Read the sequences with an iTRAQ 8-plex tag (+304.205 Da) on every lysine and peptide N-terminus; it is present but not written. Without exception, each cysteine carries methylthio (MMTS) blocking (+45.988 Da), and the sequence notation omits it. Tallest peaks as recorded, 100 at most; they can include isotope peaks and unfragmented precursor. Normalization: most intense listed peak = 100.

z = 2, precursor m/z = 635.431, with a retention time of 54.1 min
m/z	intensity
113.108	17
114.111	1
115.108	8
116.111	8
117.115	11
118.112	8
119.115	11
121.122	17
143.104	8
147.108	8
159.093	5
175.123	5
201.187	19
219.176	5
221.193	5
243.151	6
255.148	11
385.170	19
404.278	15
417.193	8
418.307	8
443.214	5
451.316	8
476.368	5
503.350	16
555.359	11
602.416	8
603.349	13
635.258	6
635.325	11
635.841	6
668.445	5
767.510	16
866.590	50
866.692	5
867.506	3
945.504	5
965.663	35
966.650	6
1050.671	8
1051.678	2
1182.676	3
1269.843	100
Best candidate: VVVLGLLPR (confidence 0.99)
Molecular formula: C53[13C]7H108N15[15N]O13; Intensity explained: 40%; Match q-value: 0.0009; Protein: Platelet-activating factor acetylhydrolase IB subunit alpha1 (PAFAH1B3, Q15102); Residues: 133-141; Order not shown by the fragments: G5-R9
Peak assignments: 555.359 = y5, 668.445 = y6 +L, 767.510 = y7 +V, 866.590 = y8 +V, 404.278 = b1 +V, 503.350 = b2 +V, 602.416 = b3 +V, 255.148 = y2-17, 113.108 = reporter ion, 114.111 = reporter ion, 115.108 = reporter ion, 116.111 = reporter ion, 117.115 = reporter ion, 118.112 = reporter ion, 119.115 = reporter ion, 121.122 = reporter ion

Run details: The origin of the sample is Homo sapiens. Sample conditions: strain: Calu-3; material: cells. The enzyme used for digestion was trypsin. Instrument: TripleTOF 5600.